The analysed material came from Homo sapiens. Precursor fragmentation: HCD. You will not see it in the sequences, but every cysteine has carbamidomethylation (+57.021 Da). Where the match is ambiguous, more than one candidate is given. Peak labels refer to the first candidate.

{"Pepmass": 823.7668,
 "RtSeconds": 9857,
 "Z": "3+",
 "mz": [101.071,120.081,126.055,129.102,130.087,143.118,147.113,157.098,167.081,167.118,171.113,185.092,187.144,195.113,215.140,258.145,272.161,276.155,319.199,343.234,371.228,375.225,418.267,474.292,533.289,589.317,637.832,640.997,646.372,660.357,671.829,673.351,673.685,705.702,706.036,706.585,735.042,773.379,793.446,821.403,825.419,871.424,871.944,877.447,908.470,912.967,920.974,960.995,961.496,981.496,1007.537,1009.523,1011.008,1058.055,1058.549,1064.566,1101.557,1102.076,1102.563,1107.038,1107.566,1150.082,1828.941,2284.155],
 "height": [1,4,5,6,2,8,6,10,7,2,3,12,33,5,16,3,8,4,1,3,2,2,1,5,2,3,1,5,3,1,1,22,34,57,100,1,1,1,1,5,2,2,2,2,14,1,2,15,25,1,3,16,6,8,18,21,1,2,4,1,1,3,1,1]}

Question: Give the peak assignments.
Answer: 101.071 (imm. Q), 120.081 (imm. F), 129.102 (y1-H2O), 130.087 (y1-NH3), 143.118 (a2), 147.113 (y1), 171.113 (b2), 258.145 (y2-H2O), 276.155 (y2), 375.225 (y3), 474.292 (y4), 589.317 (y5), 660.357 (y6), 960.995 (y17++), 961.496 (y17++ 13C), 1009.523 (y18++), 1058.055 (y19++), 1058.549 (y19++ 13C), 1101.557 (y20++), 1150.082 (y21++)

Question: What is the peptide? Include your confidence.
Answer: AVPSPPPASPRSQYNFIADVVEK, probability 0.99

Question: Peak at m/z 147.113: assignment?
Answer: The peak at m/z 147.113 is the ion y1, which here means the last residue (K), charge 1+.

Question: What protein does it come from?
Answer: Serine protease HTRA2, mitochondrial (HTRA2, O43464), residues 134 to 156.

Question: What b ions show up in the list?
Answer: b2.